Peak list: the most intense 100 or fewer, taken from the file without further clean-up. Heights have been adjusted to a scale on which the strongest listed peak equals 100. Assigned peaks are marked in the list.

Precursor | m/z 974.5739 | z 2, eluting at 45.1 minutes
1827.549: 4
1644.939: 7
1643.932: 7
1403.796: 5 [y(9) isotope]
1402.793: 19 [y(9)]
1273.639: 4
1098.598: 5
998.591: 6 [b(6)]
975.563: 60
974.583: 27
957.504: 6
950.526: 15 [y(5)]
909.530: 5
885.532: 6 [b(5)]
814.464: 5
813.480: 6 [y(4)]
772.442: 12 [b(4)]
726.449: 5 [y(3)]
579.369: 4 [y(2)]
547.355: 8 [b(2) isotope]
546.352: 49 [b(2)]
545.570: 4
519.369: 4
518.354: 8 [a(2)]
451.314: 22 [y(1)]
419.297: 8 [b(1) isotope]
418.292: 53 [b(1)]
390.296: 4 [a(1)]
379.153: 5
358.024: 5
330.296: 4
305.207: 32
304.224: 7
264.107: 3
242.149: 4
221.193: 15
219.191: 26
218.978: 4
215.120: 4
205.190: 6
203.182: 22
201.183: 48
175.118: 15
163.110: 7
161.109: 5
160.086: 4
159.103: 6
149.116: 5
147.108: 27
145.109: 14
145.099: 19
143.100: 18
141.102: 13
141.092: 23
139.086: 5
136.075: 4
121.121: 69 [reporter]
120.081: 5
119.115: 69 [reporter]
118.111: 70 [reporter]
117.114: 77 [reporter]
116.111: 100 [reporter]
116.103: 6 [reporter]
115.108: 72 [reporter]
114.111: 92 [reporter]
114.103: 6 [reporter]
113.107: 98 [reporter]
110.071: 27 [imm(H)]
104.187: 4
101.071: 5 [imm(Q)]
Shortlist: {"(+304.21)-LQPELLHSFQK(+304.21)": 0.99}
Modifications: an iTRAQ 8-plex tag on the N-terminus and an iTRAQ 8-plex tag on K11 | Error: -3.6 ppm | Share of listed intensity explained: 65% | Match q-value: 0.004 | From protein: fructose-bisphosphate aldolase (PCOR1329_LOCUS72216, A0ABN9X038) | Residues: 246-256 | Neutral mass: 1947.133 Da

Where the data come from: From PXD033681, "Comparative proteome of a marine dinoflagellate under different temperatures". Taxon: Prorocentrum donghaiense. Sample details: material: cells; medium: K medium in filtered seawater (30 psu); itraq mix: 19, 22, 25 and 28 °C, two biological replicates each. Protease used: trypsin. Instrument: Q Exactive (fragmentation by HCD).